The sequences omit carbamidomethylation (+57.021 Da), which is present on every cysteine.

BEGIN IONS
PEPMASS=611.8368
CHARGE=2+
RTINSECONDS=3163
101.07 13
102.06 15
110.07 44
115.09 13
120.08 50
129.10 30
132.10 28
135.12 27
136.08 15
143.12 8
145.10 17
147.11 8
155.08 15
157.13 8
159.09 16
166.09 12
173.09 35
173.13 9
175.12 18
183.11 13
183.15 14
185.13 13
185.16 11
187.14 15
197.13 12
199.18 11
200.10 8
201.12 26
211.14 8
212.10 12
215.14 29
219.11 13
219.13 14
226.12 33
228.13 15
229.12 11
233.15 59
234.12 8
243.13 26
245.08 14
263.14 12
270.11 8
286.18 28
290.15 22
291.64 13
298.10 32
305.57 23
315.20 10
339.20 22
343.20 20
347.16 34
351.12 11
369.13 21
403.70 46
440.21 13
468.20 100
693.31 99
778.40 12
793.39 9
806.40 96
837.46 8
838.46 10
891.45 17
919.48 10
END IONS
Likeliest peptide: HCAVPQLIATL, very strong, 99%
Modified residues: only the fixed ones
Formula: C54H91N15O15S
Mass error: +4.1 ppm
Explained intensity: 58%
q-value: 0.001
From protein: Platelet factor 4 (Pf4, Q9Z126)
Location: 70-80
Specificity: one end was not made by the enzyme
Residues whose order the peaks leave open: H1-C2, P5-Q6
Fragment annotation: 101.07 imm. Q | 110.07 imm. H | 132.10 y1 | 145.10 int(AT-CO) | 155.08 int(AT-H2O) | 157.13 int(IA-CO) | 173.09 int(AT) | 185.13 int(IA) | 197.13 int(VP) | 215.14 y2-H2O | 226.12 int(PQ) | 233.15 y2 | 286.18 y3-H2O | 298.10 b2 | 339.20 int(PQL) | 347.16 b6^2+ | 351.12 b3-H2O | 369.13 b3 | 403.70 b7^2+ | 440.21 a4 | 468.20 b4 | 693.31 b6 | 778.40 a7 | 806.40 b7 | 919.48 b8

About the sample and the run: Species: Mus musculus. Conditions of this sample: treatment: pulsed SILAC heavy lysine diet. Proteolytic enzyme: trypsin. Fragmentation | HCD.